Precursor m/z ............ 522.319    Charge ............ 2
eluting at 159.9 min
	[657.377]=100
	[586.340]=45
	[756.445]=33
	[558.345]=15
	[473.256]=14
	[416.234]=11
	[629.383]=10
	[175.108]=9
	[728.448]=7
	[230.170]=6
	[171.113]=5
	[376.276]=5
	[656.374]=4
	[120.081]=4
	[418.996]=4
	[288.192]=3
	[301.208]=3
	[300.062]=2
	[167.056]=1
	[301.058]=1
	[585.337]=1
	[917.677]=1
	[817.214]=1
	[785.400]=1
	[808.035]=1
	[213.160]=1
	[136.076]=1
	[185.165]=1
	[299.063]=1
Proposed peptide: (+229.16)-ADGLAVIGV
Probability: 0.99
Protein match: Carbonic anhydrase 1 (CA1, P00915)
Location: 139-147
Taxon: Homo sapiens
Precursor neutral mass: 1042.623 Da
Specificity: one end was not made by the enzyme
Fragment annotation: 175.11 (y2 +GV), 288.19 (y3 +I), 301.21 (b1 +(+229.16)-A), 416.23 (b2 +D), 473.26 (b3 +G), 586.34 (b4 +L), 657.38 (b5 +A), 756.45 (b6 +V), 558.35 (a4), 629.38 (a5), 728.45 (a6), 171.11 (internal-GL), 185.17 (internal-VI-CO), 213.16 (internal-VI), 230.17 (tag ion)

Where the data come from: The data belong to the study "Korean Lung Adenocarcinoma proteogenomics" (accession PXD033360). The biological source of the sample is Homo sapiens. Sample details: material: lung tissue; clinical group: never-smoker lung adenocarcinoma without EGFR or ALK alteration; extract: tryptic peptides, high-pH reversed-phase fraction, global proteome; fraction: 12. Proteolysis was carried out with trypsin. The peptide ions were fragmented by HCD; the mass spectrometer was Q Exactive.